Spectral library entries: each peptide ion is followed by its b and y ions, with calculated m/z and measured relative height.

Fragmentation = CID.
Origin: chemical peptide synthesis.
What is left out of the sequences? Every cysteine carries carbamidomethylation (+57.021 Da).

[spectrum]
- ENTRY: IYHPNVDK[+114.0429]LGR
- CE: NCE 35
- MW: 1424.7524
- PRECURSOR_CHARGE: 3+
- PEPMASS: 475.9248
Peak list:
173.116[25] [y3++];
175.119[62] [y1+];
232.140[272] [y2+];
277.155[198] [b2+];
294.185[222] [y4++];
313.158[37] [b5++];
345.224[543] [y3+];
351.698[111] [y5++];
362.692[49] [b6++];
401.233[74] [y6++];
414.214[420] [b3+];
420.206[185] [b7++];
458.254[309] [y7++];
506.780[654] [y8++];
541.275[198] [b8++];
575.310[1000] [y9++];
587.362[247] [y4+];
597.817[259] [b9++];
625.309[86] [b5+];
626.328[62] [b10++];
656.841[605] [y10++];
702.389[111] [y5+];
724.378[173] [b6+];
801.458[25] [y6+];
839.405[123] [b7+];
915.501[25] [y7+];
1012.553[49] [y8+]

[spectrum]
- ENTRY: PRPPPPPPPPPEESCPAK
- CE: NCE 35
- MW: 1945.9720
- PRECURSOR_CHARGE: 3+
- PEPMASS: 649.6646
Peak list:
224.637[150] [b4++];
238.120[10] [y4++];
254.161[140] [b2+];
273.163[400] [b5++];
281.636[10] [y5++];
315.203[30] [y3+];
321.690[720] [b6++];
346.158[30] [y6++];
351.214[80] [b3+];
370.216[1000] [b7++];
410.679[20] [y7++];
418.742[770] [b8++];
448.267[70] [b4+];
459.205[100] [y8++];
467.269[540] [b9++];
475.233[50] [y4+];
507.732[180] [y9++];
515.795[210] [b10++];
545.319[190] [b5+];
556.258[520] [y10++];
562.265[70] [y5+];
564.322[80] [b11++];
604.784[650] [y11++];
628.843[180] [b12++];
642.372[310] [b6+];
691.308[20] [y6+];
693.364[40] [b13++];
701.837[130] [y13++];
736.880[30] [b14++];
739.425[360] [b7+];
750.364[130] [y14++];
798.890[110] [y15++];
816.896[30] [b15++];
820.351[20] [y7+];
836.478[170] [b8+];
847.416[350] [y16++];
865.422[30] [b16++];
900.941[120] [b17++];
917.403[220] [y8+];
925.467[70] [y17++];
933.531[50] [b9+];
1014.456[450] [y9+];
1111.509[600] [y10+];
1208.562[330] [y11+];
1305.614[60] [y12+]

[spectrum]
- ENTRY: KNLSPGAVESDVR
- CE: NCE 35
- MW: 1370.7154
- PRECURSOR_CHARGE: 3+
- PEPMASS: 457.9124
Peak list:
175.119[90] [y1+];
243.145[60] [b2+];
270.661[10] [b5++];
274.187[130] [y2+];
299.171[20] [b6++];
303.148[110] [y5++];
334.690[160] [b7++];
352.682[310] [y6++];
356.229[120] [b3+];
384.224[770] [b8++];
388.201[140] [y7++];
389.214[170] [y3+];
416.712[20] [y8++];
443.261[120] [b4+];
448.745[1000] [b9++];
465.238[30] [y9++];
476.246[550] [y4+];
492.261[140] [b10++];
508.754[80] [y10++];
540.314[60] [b5+];
549.775[160] [b11++];
565.296[50] [y11++];
597.336[70] [b6+];
599.309[70] [b12++];
605.289[760] [y5+];
622.318[40] [y12++];
668.373[530] [b7+];
704.357[50] [y6+];
767.441[120] [b8+];
775.394[10] [y7+]